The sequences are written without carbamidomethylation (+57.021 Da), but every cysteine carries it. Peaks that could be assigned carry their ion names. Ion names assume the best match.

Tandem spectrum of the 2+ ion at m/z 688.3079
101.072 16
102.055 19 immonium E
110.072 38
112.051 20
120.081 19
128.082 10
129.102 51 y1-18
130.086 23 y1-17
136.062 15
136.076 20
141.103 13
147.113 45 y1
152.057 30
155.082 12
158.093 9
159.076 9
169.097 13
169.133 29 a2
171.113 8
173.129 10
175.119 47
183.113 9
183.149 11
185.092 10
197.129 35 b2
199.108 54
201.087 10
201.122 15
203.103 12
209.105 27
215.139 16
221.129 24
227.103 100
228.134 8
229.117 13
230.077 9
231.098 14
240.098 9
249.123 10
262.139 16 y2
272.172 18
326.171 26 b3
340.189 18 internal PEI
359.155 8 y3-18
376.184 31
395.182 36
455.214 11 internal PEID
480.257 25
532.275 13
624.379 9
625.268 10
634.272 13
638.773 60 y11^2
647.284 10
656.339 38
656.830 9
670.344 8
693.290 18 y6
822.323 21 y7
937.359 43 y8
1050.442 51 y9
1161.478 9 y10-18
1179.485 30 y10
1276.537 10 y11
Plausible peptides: {"VPEIDECGVN(deam)DK": "very low"}

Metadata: Species in the dataset: Caenorhabditis elegans and Homo sapiens. Proteolytic enzyme: trypsin. Acquired on Q Exactive HF with HCD.